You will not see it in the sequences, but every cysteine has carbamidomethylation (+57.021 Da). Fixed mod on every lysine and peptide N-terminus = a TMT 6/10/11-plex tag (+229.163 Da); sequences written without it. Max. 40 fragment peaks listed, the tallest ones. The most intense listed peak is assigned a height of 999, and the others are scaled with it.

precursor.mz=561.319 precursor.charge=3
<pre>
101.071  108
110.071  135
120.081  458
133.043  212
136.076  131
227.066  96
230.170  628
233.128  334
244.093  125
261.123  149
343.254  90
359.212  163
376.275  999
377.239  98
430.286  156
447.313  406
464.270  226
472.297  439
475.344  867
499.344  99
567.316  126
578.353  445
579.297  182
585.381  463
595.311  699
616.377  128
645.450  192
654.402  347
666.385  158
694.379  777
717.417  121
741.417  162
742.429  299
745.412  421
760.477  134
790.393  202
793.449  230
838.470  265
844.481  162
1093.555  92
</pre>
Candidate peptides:
1. ELICVPYMAK (65%)
2. EIICVPYMAK (30%)
Precursor neutral mass: 1680.935 Da
Peak labels (top candidate): 376.275: y1; 230.170: tag ion; 585.381: b3; 578.353: y3; 472.297: b2; 745.412: b4; 447.313: y2; 838.470: y5; 133.043: immonium C(cam); 359.212: b1; 741.417: y4; 844.481: b5; 430.286: y2-NH3; 136.076: immonium Y; 717.417: a4

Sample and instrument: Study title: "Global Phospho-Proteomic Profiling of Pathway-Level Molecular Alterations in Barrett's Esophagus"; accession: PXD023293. The sample derives from Homo sapiens. Sample conditions: material: esophageal biopsy; multiplexed: Barrett's esophagus, paired adjacent normal and non-Barrett's control biopsies. Proteins were proteolysed with trypsin. Instrument: Q Exactive HF-X. Peaks come from MaxQuant's processed lists, in which most multiply charged fragments are given as 1+.